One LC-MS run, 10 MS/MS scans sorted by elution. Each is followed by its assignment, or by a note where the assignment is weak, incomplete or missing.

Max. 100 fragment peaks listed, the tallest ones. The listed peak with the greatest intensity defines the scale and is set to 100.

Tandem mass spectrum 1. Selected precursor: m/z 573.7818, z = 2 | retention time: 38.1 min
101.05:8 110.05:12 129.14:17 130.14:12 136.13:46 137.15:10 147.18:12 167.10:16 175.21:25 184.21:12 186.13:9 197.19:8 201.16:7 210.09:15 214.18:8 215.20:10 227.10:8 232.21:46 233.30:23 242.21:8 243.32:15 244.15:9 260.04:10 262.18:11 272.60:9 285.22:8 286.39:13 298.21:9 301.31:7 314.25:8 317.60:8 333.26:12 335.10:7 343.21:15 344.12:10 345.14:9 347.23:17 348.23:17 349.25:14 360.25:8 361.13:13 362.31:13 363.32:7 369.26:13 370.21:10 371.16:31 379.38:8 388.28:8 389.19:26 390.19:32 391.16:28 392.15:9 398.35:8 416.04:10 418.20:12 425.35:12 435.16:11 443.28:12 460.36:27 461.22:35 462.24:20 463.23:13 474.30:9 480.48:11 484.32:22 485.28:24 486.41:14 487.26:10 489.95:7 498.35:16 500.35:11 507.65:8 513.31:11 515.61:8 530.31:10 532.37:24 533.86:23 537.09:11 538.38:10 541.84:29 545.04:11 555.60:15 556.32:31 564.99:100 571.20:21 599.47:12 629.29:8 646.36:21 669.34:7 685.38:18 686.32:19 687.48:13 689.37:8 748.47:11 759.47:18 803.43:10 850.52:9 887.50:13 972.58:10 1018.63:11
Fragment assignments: 101.05 a_1, 129.14 y_1-H2O, 147.18 y_1, 232.21 a_2, 242.21 b_2-H2O, 260.04 b_2, 262.18 y_2, 333.26 y_3, 360.25 a_3, 371.16 b_3-NH3, 388.28 b_3, 443.28 y_4-H2O, 461.22 y_4, 484.32 b_4-NH3, 532.37 y_5, 564.99 parent-H2O++, 629.29 y_6-NH3, 646.36 y_6, 669.34 b_6-NH3, 686.32 b_6, 759.47 y_7, 887.50 y_8, 1018.63 y_9
Candidates:
1. QMQLNAQADK | 99%

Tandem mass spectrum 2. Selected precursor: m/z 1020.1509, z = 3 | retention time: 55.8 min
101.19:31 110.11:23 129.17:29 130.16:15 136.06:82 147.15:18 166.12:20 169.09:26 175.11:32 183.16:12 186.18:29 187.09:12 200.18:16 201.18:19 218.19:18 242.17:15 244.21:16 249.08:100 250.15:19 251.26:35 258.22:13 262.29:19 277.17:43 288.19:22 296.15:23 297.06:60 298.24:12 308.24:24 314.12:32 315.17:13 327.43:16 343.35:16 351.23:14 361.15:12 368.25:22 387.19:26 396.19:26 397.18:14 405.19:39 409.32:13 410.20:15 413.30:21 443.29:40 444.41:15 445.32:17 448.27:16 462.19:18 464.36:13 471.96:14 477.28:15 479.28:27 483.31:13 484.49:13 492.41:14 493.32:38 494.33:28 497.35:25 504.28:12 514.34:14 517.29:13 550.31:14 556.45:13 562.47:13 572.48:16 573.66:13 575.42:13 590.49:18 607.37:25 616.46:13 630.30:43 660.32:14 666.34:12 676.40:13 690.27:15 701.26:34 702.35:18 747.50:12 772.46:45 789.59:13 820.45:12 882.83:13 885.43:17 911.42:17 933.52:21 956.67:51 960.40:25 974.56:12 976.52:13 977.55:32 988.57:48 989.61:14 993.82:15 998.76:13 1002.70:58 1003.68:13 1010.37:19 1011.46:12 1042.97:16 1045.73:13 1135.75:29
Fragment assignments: 110.11 H immonium, 129.17 y_1-H2O, 136.06 Y immonium, 147.15 y_1, 200.18 y_2-H2O, 201.18 y_2-NH3, 218.19 y_2, 249.08 a_2, 277.17 b_2, 405.19 b_3, 443.29 y_8++, 462.19 b_4, 493.32 y_4, 590.49 b_5 or y_15+++, 630.30 y_5, 701.26 y_6, 702.35 y_6 isotope, 772.46 y_7, 885.43 y_8, 976.52 b_9
Candidates:
1. YIQGQVTADVSQM[+15.9949]TEQQHLLAAHC[+57.0215]DAK | 99%

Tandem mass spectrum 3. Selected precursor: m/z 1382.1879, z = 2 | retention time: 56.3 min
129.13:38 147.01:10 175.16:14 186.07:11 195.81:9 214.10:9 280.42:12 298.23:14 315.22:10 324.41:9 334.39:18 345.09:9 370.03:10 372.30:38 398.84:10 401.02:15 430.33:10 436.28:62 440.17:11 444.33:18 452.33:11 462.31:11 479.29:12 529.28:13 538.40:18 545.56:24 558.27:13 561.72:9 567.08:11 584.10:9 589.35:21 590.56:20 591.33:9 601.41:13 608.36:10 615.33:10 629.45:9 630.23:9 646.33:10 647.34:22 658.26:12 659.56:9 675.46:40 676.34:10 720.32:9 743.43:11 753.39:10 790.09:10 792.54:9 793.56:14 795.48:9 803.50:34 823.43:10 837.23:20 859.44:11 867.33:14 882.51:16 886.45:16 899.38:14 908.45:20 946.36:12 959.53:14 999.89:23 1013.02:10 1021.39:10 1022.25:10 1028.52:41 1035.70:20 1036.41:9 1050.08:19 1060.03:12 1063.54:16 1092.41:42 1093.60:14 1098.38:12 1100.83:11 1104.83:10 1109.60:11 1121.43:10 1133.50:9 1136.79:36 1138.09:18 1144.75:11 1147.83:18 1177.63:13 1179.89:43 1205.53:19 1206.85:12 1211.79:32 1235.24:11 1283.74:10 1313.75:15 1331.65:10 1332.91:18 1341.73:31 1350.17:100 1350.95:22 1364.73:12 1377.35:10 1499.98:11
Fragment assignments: 175.16 y_1, 186.07 a_2, 214.10 b_2, 436.28 y_3, 538.40 b_5, 647.34 y_5-H2O, 675.46 b_6, 676.34 b_6 isotope, 803.50 b_7, 908.45 y_8, 1021.39 y_9, 1035.70 a_9, 1063.54 b_9, 1092.41 y_10, 1093.60 y_10 isotope, 1211.79 y_22++
Candidates:
1. NVKPVHQM[+15.9949]LHSVGLDALATANDM[+15.9949]NR | 99%

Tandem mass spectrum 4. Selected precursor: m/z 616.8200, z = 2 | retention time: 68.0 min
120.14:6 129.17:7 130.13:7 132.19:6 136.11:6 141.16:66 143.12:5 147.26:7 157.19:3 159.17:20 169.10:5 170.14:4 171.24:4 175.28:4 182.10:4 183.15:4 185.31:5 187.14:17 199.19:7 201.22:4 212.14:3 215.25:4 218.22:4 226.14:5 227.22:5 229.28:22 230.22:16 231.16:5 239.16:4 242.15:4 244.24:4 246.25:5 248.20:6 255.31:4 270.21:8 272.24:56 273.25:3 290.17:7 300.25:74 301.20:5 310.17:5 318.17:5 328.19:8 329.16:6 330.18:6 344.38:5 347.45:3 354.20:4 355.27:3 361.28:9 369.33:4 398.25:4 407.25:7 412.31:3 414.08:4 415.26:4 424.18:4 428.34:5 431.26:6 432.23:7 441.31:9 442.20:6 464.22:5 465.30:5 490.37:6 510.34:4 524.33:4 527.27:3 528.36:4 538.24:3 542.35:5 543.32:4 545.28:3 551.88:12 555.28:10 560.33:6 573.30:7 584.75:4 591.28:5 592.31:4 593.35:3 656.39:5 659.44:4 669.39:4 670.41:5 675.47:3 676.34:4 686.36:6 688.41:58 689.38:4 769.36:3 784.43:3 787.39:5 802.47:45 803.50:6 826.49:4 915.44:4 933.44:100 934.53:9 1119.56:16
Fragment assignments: 129.17 y_1-H2O, 130.13 y_1-NH3, 147.26 y_1, 159.17 W immonium, 248.20 y_2, 272.24 a_2, 300.25 b_2, 361.28 y_3, 431.26 b_3, 490.37 y_4, 527.27 b_4-H2O, 545.28 b_4, 591.28 y_5, 670.41 y_6-H2O, 688.41 y_6, 689.38 y_6 isotope, 784.43 y_7-H2O, 802.47 y_7, 803.50 y_7 isotope, 933.44 y_8, 934.53 y_8 isotope, 1119.56 y_9
Candidates:
1. IWMNPTELTK | 99%

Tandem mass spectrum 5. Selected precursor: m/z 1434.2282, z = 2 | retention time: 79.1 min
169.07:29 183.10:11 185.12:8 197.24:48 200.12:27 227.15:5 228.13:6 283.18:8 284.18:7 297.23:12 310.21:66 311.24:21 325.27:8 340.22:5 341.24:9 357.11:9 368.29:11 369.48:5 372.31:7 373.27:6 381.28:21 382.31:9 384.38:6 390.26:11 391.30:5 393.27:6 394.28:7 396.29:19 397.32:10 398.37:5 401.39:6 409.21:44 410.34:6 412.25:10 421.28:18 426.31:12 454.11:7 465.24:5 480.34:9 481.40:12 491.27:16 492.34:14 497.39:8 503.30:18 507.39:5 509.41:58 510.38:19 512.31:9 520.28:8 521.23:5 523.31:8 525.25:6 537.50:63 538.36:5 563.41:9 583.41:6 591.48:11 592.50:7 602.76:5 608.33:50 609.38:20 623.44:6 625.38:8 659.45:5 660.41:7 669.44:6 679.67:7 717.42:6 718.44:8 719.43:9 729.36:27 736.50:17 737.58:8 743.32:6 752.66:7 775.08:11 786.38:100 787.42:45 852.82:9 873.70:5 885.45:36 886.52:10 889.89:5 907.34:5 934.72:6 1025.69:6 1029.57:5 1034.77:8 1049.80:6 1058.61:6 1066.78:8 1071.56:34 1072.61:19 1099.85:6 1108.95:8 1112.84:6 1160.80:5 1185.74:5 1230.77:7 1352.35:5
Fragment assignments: 183.10 b_2-NH3, 200.12 b_2, 297.23 b_3, 368.29 a_4, 390.26 y_3, 396.29 b_4, 481.40 a_5, 491.27 b_5-H2O, 503.30 y_4, 509.41 b_5, 510.38 b_5 isotope, 591.48 b_6-NH3, 608.33 b_6, 609.38 b_6 isotope, 718.44 b_7-H2O, 719.43 b_7-NH3, 729.36 y_6, 736.50 b_7, 786.38 y_7, 787.42 y_7 isotope, 885.45 y_8, 886.52 y_8 isotope, 1071.56 y_9, 1072.61 y_9 isotope
Candidates:
1. AQPVLVQPGQTGAM[+15.9949]TSTLWVGPEIQDK | 99%

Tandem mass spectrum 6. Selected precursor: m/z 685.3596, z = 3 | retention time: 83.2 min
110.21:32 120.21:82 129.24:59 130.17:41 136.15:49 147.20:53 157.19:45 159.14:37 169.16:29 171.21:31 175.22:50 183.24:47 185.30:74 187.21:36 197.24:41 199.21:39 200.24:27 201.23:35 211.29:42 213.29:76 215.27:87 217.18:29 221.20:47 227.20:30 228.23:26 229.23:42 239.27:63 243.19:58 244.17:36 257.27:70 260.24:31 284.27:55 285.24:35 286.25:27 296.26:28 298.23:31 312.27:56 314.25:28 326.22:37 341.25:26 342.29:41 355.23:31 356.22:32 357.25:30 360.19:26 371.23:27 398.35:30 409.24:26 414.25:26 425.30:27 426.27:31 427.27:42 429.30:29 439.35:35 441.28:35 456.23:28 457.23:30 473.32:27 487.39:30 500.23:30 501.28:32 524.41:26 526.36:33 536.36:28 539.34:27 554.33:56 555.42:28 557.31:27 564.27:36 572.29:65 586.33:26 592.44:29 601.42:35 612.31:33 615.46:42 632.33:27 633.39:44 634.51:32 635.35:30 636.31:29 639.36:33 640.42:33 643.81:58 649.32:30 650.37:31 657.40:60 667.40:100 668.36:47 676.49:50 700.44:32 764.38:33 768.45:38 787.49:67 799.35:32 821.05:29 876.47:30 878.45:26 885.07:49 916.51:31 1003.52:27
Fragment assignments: 147.20 y_1, 215.27 a_2, 243.19 b_2, 260.24 y_2, 314.25 a_3, 342.29 b_3, 429.30 a_4, 457.23 b_4, 487.39 y_4, 526.36 b_10++, 536.36 b_5-H2O, 554.33 b_5, 586.33 y_11-H2O++, 601.42 y_5, 643.81 y_12++, 649.32 b_6-H2O, 667.40 b_6, 668.36 b_6 isotope, 700.44 y_6, 768.45 b_7, 787.49 y_7, 916.51 y_8, 1003.52 y_9
Candidates:
1. EIVDPLTPDASESVNNILK | 99%

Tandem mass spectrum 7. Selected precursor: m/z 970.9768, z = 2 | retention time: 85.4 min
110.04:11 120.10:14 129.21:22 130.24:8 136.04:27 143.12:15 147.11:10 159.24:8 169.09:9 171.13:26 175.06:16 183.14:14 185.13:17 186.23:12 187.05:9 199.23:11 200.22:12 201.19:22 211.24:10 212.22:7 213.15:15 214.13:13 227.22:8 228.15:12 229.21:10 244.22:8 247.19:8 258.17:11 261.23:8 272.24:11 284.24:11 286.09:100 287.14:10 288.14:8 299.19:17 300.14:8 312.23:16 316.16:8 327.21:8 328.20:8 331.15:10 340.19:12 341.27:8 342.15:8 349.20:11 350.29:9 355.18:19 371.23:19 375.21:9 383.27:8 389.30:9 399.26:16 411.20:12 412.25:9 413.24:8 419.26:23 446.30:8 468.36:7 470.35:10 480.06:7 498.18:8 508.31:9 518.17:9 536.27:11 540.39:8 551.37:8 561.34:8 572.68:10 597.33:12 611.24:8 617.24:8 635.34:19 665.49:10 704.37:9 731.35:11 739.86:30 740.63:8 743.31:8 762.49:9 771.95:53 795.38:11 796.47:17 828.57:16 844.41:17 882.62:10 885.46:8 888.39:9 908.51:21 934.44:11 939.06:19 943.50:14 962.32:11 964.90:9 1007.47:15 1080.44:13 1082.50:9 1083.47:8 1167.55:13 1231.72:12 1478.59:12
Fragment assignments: 110.04 H immonium, 120.10 F immonium, 143.12 a_2, 171.13 b_2, 175.06 y_1, 258.17 a_3, 272.24 y_2, 286.09 b_3, 371.23 a_4, 399.26 b_4, 419.26 y_3, 468.36 a_5, 611.24 b_6, 771.95 y_13++, 795.38 y_6, 828.57 y_14++, 908.51 y_7, 934.44 b_9, 1007.47 y_8, 1231.72 y_10
Candidates:
1. GIDIPDVSHVINFDM[+15.9949]PR | 99%

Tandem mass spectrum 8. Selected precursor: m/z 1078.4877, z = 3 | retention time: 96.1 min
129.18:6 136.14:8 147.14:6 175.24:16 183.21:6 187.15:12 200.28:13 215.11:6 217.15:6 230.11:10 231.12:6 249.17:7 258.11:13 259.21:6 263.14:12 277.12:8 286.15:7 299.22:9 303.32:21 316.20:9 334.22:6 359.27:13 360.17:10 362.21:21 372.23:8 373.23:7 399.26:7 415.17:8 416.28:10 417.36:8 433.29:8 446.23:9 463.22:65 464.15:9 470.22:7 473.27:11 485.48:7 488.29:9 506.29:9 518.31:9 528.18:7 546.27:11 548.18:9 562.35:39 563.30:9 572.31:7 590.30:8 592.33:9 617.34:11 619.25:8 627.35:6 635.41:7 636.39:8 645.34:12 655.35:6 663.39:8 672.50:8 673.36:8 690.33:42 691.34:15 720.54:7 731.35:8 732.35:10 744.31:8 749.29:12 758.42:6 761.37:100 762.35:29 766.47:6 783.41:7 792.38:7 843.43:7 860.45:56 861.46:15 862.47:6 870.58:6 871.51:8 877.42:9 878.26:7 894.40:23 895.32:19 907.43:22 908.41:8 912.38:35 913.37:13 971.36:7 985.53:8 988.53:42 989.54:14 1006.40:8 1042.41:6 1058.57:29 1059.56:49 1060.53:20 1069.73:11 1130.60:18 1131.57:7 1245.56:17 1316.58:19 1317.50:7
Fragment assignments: 136.14 Y immonium, 175.24 y_1, 249.17 a_2, 277.12 b_2, 286.15 y_2-NH3, 303.32 y_2, 446.23 y_3-NH3, 463.22 y_3, 464.15 y_3 isotope, 488.29 b_4-H2O, 506.29 b_4, 562.35 y_4, 563.30 y_4 isotope, 617.34 b_5-H2O, 635.41 b_5, 673.36 y_5-NH3, 690.33 y_5, 691.34 y_5 isotope, 731.35 b_6-H2O, 732.35 b_6-NH3, 744.31 y_6-NH3, 749.29 b_6, 761.37 y_6, 762.35 y_6 isotope, 860.45 y_7, 861.46 y_7 isotope, 894.40 b_7-H2O, 912.38 b_7, 913.37 b_7 isotope, 988.53 y_8, 989.54 y_8 isotope, 1059.56 y_9, 1060.53 y_9 isotope, 1130.60 y_10, 1131.57 y_10 isotope, 1245.56 y_11, 1316.58 y_12, 1317.50 y_12 isotope
Candidates:
1. EFTQENYPFATEVM[+15.9949]DVADAAQVAQVC[+57.0215]QR | 99%

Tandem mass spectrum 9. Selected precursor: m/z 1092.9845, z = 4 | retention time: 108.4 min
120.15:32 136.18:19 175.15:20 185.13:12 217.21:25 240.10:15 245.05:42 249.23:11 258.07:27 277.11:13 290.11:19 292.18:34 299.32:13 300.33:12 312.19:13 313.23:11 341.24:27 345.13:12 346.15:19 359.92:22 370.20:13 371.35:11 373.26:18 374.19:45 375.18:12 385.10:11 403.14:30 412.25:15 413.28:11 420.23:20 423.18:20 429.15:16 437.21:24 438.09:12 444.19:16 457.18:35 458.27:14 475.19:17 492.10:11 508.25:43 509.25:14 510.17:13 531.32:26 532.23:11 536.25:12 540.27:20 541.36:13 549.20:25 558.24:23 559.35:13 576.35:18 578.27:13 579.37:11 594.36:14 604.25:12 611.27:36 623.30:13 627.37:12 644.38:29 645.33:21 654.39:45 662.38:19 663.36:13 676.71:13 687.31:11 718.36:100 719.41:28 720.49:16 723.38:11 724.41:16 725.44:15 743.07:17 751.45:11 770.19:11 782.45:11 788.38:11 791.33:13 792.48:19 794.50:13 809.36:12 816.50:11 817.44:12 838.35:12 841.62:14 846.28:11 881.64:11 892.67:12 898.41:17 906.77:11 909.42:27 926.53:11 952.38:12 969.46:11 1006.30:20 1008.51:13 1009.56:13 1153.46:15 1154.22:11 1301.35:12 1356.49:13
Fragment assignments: 120.15 F immonium, 136.18 Y immonium, 175.15 y_1, 240.10 b_2-H2O, 258.07 b_2, 290.11 y_2, 403.14 b_3-H2O, 437.21 y_3, 508.25 y_4, 509.25 y_4 isotope, 549.20 b_4, 604.25 y_5-NH3, 662.38 b_5, 718.36 y_6, 719.41 y_6 isotope, 791.33 b_6-H2O, 809.36 b_6, 952.38 b_7-NH3, 969.46 b_7, 1006.30 y_8
Candidates:
1. EQYQLFC[+57.0215]DSFPFETTPDQAQAINAVLSDM[+15.9949]C[+57.0215]QPLAM[+15.9949]DR | 90%

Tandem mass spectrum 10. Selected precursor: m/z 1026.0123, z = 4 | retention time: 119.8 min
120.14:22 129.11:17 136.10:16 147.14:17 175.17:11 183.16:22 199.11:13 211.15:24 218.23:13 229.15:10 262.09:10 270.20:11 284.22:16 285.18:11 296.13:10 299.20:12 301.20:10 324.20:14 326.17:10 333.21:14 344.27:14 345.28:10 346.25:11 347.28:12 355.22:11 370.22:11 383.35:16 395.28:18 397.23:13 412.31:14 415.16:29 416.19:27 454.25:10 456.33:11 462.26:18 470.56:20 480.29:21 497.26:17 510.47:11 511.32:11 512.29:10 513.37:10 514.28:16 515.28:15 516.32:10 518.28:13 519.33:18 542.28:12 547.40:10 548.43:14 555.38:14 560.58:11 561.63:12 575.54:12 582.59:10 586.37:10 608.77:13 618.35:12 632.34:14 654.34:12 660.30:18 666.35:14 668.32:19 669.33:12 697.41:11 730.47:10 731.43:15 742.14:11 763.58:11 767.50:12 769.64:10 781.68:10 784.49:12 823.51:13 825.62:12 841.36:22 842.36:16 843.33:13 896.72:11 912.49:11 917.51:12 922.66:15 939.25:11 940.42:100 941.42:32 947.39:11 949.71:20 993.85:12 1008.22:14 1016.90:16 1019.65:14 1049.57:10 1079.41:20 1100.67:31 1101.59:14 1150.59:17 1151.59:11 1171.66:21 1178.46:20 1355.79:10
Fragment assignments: 120.14 F immonium, 129.11 y_1-H2O, 147.14 y_1, 284.22 y_2, 383.35 y_3, 454.25 y_4, 519.33 b_10++, 555.38 y_5, 632.34 b_12++, 668.32 y_6 or b_13++, 697.41 b_6, 841.36 b_8, 912.49 a_9, 940.42 b_9, 941.42 b_9 isotope, 1100.67 y_10, 1101.59 y_10 isotope, 1150.59 b_11, 1151.59 b_11 isotope, 1171.66 y_11, 1355.79 y_13
Candidates:
1. HSGQTWSGVPIIAANM[+15.9949]DTVGTFEMAQALAGFDILTAVHK | 65%
2. HSGQTWSGVPIIAANMDTVGTFEM[+15.9949]AQALAGFDILTAVHK | 35%

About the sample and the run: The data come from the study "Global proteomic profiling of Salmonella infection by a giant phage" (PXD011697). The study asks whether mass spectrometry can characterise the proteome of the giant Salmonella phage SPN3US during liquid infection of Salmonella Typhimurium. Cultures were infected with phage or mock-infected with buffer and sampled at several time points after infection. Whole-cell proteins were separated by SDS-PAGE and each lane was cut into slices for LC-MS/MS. Recorded for this sample: organism: Salmonella enterica serovar Typhimurium; material: cells; medium: M9CA medium with glucose. Digestion enzyme: trypsin. The experiment used Orbitrap Fusion Lumos as its mass spectrometer. Fragment m/z values are accurate only to about 0.5.